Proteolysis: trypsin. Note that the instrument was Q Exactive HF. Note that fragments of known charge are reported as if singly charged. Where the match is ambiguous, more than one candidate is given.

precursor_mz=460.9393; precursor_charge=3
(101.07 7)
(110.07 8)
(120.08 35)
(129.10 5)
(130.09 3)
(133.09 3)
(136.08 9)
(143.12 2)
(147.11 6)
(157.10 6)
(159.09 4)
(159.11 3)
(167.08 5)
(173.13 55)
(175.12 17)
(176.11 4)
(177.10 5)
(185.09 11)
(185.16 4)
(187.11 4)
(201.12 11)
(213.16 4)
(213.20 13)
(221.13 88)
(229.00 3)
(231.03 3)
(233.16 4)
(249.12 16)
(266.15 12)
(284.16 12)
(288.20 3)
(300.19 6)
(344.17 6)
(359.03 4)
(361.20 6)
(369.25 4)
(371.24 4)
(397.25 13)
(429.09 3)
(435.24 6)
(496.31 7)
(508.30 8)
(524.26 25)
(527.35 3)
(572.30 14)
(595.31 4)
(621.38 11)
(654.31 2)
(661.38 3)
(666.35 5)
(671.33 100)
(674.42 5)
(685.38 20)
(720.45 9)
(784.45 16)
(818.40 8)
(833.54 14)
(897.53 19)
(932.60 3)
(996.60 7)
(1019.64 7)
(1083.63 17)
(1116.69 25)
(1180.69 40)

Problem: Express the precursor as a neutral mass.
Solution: M = (m/z − 1.00728) × 3 = 1379.796 Da.

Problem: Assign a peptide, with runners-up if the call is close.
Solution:
* SLPSVLVIHLM[Oxidation]R (confidence 99%)

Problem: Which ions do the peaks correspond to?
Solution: 175.12 y1, 435.24 y3, 572.30 y4, 685.38 y5, 784.45 y6, 897.53 y7, 996.60 y8, 1083.63 y9, 1180.69 y10, 201.12 b2, 371.24 y3-CH4SO, 508.30 y4-CH4SO, 621.38 y5-CH4SO, 720.45 y6-CH4SO, 833.54 y7-CH4SO, 932.60 y8-CH4SO, 1019.64 y9-CH4SO, 1116.69 y10-CH4SO, 173.13 a2, 266.15 internal PSV-H2O, 284.16 internal PSV, 300.19 internal SVL, 397.25 internal LPSV, 496.31 internal PSVLV, 110.07 imm H

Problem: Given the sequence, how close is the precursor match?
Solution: With a calculated m/z of 460.9392, the error comes to +0.1 ppm.

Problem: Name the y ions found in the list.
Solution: y1, y3, y4, y5, y6, y7, y8, y9 and y10.